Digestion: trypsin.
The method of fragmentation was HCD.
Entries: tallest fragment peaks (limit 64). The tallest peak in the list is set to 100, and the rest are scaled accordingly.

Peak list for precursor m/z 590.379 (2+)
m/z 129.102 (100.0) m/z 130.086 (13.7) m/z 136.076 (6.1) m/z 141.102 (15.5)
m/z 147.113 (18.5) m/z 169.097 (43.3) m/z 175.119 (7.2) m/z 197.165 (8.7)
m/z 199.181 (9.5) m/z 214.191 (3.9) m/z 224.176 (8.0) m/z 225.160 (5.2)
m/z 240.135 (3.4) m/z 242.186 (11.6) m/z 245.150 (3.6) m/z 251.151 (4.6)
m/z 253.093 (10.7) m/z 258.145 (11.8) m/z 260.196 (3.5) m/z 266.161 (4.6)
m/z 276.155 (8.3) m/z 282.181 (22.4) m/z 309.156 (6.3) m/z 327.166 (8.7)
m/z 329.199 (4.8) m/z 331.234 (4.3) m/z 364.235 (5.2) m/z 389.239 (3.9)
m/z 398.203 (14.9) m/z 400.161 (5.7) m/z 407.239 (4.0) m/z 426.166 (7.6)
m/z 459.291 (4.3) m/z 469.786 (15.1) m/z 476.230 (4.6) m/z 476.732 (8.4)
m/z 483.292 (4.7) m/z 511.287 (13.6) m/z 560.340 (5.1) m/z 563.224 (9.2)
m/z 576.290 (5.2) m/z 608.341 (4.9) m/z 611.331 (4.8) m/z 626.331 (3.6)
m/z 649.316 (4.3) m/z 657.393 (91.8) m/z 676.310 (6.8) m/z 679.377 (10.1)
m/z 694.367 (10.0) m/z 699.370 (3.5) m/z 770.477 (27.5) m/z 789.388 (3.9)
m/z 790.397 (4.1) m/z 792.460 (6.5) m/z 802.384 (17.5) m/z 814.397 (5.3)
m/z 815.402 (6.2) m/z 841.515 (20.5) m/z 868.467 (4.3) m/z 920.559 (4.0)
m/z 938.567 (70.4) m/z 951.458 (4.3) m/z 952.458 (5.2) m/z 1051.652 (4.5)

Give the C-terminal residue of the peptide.
The residue is lysine (K).

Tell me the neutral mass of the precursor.
The calculation (m/z − 1.00728) × 2 returns 1178.743 Da.

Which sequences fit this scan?
KLPALPTQALK
Assignment confidence: 99%

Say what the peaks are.
m/z 147.113: y1
m/z 260.196: y2
m/z 331.234: y3
m/z 459.291: y4
m/z 560.340: y5
m/z 657.393: y6
m/z 329.199: y6²⁺
m/z 770.477: y7
m/z 841.515: y8
m/z 938.567: y9
m/z 469.786: y9²⁺
m/z 1051.652: y10
m/z 242.186: b2
m/z 920.559: b9
m/z 129.102: y1-H2O
m/z 130.086: y1-NH3
m/z 224.176: b2-H2O
m/z 225.160: b2-NH3
m/z 214.191: a2
m/z 141.102: internal-PA-CO
m/z 169.097: internal-PA
m/z 282.181: internal-LPA
m/z 309.156: internal-PTQ-H2O
m/z 327.166: internal-PTQ
m/z 398.203: internal-PTQA
m/z 511.287: internal-PTQAL
m/z 608.341: internal-PALPTQ

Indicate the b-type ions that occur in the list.
b2 and b9.